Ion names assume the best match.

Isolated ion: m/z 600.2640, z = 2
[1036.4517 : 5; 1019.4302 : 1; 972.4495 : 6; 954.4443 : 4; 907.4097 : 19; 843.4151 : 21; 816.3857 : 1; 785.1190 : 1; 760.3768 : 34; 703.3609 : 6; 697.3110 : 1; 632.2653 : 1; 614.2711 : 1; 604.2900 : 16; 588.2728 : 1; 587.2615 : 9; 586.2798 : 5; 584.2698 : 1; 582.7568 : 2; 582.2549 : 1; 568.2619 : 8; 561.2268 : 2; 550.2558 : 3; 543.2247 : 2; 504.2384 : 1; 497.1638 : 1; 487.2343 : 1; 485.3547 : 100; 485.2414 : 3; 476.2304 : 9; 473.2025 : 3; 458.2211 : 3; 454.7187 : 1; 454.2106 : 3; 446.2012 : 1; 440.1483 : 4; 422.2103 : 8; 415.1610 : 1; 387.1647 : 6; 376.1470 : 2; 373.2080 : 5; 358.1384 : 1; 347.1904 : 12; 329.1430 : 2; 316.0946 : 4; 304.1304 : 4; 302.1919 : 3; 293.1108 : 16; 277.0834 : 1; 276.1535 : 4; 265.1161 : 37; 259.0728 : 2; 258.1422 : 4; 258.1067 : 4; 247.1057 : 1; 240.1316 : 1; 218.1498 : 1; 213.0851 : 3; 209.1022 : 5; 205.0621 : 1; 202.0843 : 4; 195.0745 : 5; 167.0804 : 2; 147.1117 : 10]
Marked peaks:
y1: 147.1117
y2: 276.1535
y3: 347.1904
y4: 476.2304
y5: 604.2900
y6: 703.3609
y7: 760.3768
y8: 907.4097
y8^2+: 454.2106
y9: 1036.4517
b2: 293.1108
b3: 440.1483
b4: 497.1638
y2-H2O: 258.1422
y4-H2O: 458.2211
y5-H2O: 586.2798
y5-NH3: 587.2615
y8-CH4SO: 843.4151
y8-CH4SO^2+: 422.2103
y9-CH4SO: 972.4495
y9-NH3: 1019.4302
b3-CH4SO: 376.1470
a2: 265.1161
precursor-CH4SO^2+: 568.2619
M[Oxidation]G internal: 205.0621
QE internal: 258.1067
EM[Oxidation]-H2O internal: 259.0728
EM[Oxidation] internal: 277.0834
M[Oxidation]GV internal: 304.1304
QEA internal: 329.1430
Candidate: YEM[Oxidation]GVQEAEK
Assignment confidence: confident, 99%
PTMs: oxidation on M3
Theoretical neutral mass: 1198.5176 Da
Explained intensity: 60%
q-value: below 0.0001

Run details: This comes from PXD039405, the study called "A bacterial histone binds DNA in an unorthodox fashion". The sample: organism: Bdellovibrio bacteriovorus; material: cells; extract: whole cell extract; method: Q Exactive, HCD, 120 min gradient. Peptides were generated by digestion with trypsin. Ion dissociation was performed by HCD.